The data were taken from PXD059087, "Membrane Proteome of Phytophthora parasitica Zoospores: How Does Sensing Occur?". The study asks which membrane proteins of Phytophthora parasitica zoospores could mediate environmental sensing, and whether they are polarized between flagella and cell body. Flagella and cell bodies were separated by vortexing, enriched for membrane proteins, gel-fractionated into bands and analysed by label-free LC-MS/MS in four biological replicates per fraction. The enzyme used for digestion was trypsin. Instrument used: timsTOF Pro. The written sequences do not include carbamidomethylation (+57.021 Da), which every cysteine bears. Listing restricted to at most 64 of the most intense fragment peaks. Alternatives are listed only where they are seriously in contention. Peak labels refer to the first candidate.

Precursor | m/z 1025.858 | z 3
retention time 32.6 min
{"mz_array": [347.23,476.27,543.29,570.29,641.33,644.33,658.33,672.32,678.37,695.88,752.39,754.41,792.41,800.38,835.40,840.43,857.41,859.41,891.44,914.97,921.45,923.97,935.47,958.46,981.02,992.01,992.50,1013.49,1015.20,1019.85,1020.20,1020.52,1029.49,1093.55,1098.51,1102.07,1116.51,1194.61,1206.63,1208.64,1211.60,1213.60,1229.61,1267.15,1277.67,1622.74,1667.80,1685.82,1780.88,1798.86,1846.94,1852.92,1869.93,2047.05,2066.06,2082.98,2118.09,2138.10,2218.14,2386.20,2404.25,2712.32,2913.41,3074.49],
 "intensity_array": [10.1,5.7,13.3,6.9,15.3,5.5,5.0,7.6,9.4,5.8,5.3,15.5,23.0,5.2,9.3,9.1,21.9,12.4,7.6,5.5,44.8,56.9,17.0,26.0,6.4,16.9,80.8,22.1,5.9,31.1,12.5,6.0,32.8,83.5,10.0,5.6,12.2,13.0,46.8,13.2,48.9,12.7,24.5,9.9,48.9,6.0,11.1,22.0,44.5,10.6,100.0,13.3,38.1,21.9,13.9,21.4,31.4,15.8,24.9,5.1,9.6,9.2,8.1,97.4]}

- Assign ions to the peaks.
  y3 +SIK (347.23); y4 +E (476.27); y6 +TT (678.37); y7 +N (792.41); y8 +E (921.45); y9 +A (992.50); y10 +T (1093.55); y11 +I (1206.63); y12 +A (1277.67); y13 2+ +I (695.88); y18 (1846.94); y18 2+ (923.97); y20 +SL (2047.05); y21 +A (2118.09); y24 +NAT (2404.25); y25 2+ +E (1267.15); b5 (543.29); b6 +E (672.32); b8 +NA (857.41); b9 +T (958.46); b10 +A (1029.49); b11 +S (1116.51); b12 +L (1229.61); b17 (1685.82); b18 +I (1798.86); b19 +A (1869.93); y18-H2O 2+ (914.97); y24-H2O (2386.20); b11-H2O (1098.51); b12-H2O (1211.60); b17-H2O (1667.80); b18-H2O (1780.88); b19-NH3 (1852.92); b21-H2O (2066.06); b22-NH3 (2138.10); b27-NH3 (2712.32); a6 (644.33); prec-H2O 3+ (1019.85); internal-PTGNSI (570.29)

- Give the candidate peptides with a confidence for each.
  TIQAEENATASLPTGNSIAITAENTTESIK
Probability: 0.99

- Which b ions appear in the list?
  b5, b6, b8, b9, b10, b11, b12, b17, b18 and b19.

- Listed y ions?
  y3, y4, y6, y7, y8, y9, y10, y11, y12, y13, y18, y20, y21, y24 and y25.

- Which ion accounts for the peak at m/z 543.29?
  The peak at m/z 543.29 belongs to b5, i.e. the first 5 residues (TIQAE), charge 1+.

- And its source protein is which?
  Retinal dehydrogenase 1 (AM588_10004950, A0A0W8DEU2), residues 182 to 211; it is shared, with other genes numbering 1.